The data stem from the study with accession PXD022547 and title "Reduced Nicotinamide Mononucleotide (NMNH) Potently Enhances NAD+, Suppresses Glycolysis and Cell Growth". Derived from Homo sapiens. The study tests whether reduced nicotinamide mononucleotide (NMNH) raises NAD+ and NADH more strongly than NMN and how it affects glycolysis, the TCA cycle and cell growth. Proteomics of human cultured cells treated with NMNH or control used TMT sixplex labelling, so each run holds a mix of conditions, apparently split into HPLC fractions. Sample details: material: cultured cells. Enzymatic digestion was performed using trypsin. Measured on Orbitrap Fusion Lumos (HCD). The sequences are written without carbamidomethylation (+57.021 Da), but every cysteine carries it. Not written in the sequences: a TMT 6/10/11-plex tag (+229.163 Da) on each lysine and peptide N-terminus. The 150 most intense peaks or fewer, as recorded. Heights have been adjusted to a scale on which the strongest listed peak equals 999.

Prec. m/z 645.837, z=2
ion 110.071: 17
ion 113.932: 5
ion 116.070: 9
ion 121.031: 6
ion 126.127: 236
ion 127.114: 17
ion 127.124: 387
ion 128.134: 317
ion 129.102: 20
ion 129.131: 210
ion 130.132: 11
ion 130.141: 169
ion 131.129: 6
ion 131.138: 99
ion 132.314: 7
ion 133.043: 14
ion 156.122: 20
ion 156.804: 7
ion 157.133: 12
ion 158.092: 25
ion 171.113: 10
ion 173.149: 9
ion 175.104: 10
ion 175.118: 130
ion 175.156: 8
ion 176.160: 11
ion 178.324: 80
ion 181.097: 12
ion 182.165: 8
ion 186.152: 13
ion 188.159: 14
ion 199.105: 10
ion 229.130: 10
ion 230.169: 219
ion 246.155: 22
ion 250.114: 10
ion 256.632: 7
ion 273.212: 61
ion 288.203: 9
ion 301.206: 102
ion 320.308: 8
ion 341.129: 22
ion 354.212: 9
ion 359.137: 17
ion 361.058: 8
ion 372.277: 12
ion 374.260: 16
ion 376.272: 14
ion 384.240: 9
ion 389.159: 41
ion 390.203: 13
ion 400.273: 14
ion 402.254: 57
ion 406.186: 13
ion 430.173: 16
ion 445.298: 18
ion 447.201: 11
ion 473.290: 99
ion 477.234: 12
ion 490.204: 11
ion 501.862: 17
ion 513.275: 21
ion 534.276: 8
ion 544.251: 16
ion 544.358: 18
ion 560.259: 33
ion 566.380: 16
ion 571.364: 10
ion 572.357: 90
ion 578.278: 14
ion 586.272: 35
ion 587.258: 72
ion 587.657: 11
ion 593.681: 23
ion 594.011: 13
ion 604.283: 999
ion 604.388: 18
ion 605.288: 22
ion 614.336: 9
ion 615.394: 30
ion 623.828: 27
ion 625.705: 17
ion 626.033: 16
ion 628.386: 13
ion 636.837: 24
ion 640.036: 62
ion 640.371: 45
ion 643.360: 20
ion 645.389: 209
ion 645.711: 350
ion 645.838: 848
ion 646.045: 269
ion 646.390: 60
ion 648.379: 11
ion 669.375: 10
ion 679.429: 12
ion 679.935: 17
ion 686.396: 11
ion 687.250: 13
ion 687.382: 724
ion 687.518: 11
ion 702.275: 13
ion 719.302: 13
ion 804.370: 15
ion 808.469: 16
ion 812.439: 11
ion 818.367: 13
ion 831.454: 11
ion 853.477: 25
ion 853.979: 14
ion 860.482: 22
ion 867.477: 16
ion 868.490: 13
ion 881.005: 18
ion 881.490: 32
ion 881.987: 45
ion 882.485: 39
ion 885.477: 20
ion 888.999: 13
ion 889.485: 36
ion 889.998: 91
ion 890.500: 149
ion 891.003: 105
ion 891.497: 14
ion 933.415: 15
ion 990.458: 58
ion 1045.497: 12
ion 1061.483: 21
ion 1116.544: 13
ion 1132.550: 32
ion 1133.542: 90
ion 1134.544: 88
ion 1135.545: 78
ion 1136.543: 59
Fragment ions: y1 (175.118) | y2 (246.155) | y3 (406.186) | y5 (604.283) | y6 (719.302) | y7 (818.367) | y9 (990.458) | b1 (301.206) | b2 (402.254) | b3 (473.290) | b4 (572.357) | b5 (687.382) | b7 (885.477) | b8 (1045.497) | b9 (1116.544) | y1-17 (158.092) | y2-17 (229.130) | y3-17 (389.159) | y4-17 (490.204) | y5-18 (586.272) | y5-17 (587.258) | y6-17 (702.275) | b2-18 (384.240) | b5-18 (669.375) | b7-18 (867.477) | a1 (273.212) | a2 (374.260) | a3 (445.298) | a4 (544.358) | parent-18^2 (636.837) | parent^2 (645.838) | int(AV) (171.113) | int(PT-18) (181.097) | int(PT) (199.105) | int(PTC-18) (341.129) | int(PTC) (359.137) | int(PTCA) (430.173) | imm C(cam) (133.043) | whole tag (230.169) | reporter (126.127) | reporter (127.124) | reporter (128.134) | reporter (129.131) | reporter (130.132) | reporter (130.141) | reporter (131.138) | y5 iso1 (605.288)
Peptide: ATAVDPTCAR (0.99)
Elemental formula: C50[13C]4H92N15[15N]O18S
Bond coverage: 8 of 9
Neutral mass: 1289.659 Da